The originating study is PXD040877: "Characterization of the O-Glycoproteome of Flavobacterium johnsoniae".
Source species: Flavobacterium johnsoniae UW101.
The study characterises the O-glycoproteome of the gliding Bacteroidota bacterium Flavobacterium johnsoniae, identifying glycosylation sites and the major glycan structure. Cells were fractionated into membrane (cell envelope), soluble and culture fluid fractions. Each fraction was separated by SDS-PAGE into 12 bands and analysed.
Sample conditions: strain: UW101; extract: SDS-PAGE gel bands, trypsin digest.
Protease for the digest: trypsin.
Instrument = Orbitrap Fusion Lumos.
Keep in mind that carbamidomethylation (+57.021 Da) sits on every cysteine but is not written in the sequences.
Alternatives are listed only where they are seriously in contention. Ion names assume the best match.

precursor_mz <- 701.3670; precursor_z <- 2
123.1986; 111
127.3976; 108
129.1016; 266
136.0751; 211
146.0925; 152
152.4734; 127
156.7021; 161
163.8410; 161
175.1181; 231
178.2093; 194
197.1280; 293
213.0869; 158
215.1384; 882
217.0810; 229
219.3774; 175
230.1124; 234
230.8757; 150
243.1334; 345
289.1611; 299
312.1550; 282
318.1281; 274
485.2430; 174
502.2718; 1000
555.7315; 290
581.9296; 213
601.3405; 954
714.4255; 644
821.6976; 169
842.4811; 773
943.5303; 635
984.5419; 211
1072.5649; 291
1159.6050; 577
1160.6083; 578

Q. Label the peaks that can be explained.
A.
175.1181 → y1
289.1611 → y2
502.2718 → y4
601.3405 → y5
714.4255 → y6
842.4811 → y7
943.5303 → y8
1072.5649 → y9
1159.6050 → y10
243.1334 → b2
485.2430 → y4-NH3
312.1550 → b3-H2O
215.1384 → a2
217.0810 → int SE
230.1124 → int TQ
318.1281 → int SET
1160.6083 → y10 M+1

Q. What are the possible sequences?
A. ELSETQLVNVNR, secure